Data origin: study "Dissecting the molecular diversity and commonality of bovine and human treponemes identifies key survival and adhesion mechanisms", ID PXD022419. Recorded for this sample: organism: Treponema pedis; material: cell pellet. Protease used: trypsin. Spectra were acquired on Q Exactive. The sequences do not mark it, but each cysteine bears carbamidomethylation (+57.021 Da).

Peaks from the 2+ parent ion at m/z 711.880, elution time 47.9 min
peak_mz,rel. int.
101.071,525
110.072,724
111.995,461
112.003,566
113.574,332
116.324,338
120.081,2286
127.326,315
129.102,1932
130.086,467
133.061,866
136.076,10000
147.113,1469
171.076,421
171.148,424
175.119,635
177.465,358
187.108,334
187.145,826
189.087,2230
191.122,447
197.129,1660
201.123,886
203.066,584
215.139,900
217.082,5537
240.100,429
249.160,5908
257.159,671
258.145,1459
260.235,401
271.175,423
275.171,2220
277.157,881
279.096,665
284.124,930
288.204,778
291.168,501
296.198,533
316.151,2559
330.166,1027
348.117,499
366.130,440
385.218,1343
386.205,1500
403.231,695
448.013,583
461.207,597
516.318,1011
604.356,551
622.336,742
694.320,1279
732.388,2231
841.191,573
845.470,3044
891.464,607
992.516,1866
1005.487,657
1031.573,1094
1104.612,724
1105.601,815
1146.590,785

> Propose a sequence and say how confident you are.
LYDSVLTDIQQK
Estimated confidence: near certain
Other possibilities: nothing close

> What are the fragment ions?
y1 at 147.113 | y2 at 275.171 | y3 at 403.231 | y4 at 516.318 | y6 at 732.388 | y7 at 845.470 | y9 at 1031.573 | y10 at 1146.590 | b2 at 277.157 | y1-H2O at 129.102 | y1-NH3 at 130.086 | y2-H2O at 257.159 | y2-NH3 at 258.145 | y3-H2O at 385.218 | y3-NH3 at 386.205 | b4-H2O at 461.207 | a2 at 249.160 | internal-SV at 187.108 | internal-LT-CO at 187.145 | internal-TD-CO at 189.087 | internal-LT-H2O at 197.129 | internal-DS at 203.066 | internal-LT at 215.139 | internal-TD at 217.082 | internal-YD at 279.096 | internal-LTD at 330.166 | internal-YDS-H2O at 348.117 | internal-YDS at 366.130 | imm(Q) at 101.071 | imm(Y) at 136.076

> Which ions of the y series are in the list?
y1, y2, y3, y4, y6, y7, y9 and y10.

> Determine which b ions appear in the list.
b2.

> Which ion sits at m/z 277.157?
m/z 277.157 = b2; the first 2 residues (LY), charge 1+.